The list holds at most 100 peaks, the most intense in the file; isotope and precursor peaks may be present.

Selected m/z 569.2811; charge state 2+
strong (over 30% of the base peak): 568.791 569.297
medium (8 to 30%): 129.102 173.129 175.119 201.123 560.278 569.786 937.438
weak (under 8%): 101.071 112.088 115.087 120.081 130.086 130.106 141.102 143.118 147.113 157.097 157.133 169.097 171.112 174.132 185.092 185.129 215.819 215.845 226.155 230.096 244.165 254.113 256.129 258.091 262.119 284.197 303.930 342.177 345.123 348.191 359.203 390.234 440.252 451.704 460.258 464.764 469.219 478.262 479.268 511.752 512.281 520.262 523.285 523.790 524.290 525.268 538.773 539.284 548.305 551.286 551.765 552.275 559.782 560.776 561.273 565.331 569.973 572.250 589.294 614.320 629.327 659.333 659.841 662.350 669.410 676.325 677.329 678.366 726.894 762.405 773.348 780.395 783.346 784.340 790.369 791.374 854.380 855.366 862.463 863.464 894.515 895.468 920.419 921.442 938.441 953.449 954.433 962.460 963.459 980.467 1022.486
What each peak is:
175.119: y1 +R
359.203: y3 +PS
589.294: y5 +ET
676.325: y6 +S
790.369: y7 +N
937.438: y8 +F
469.219: y8(2+)
201.123: b2 +TV
348.191: b3 +F
342.177: y3-NH3
773.348: y7-NH3
920.419: y8-NH3
173.129: a2
560.278: p-H2O(2+)
157.097: int(PS-CO)
185.092: int(PS)
262.119: int(FN)
112.088: imm. R-NH3
120.081: imm. F
174.132: a2+i
560.776: p-H2O(2+)+i
561.273: p-H2O(2+)+2i
677.329: y6+i
791.374: y7+i
938.441: y8+i
Sequence: TVFNSETPSR
Estimated probability: 99%
Modifications: none; Formula: C48H76N14O18; Calculated mass: 1136.5462 Da; Precursor mass error: +1.3 ppm; Explained intensity: 25%; Source protein: Target of Myb1 membrane trafficking protein (Tom1, O88746); Location: 168-177; Species: Mus musculus; Residues whose order the peaks leave open: T1-V2, E6-T7, P8-S9

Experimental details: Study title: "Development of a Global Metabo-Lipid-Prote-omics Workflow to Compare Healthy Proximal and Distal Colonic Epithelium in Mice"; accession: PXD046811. The sample was sourced from Mus musculus. Conditions of this sample: genotype: wild type; health: healthy. Protease: trypsin. Fragment spectra were generated by HCD and measured on Q Exactive HF-X.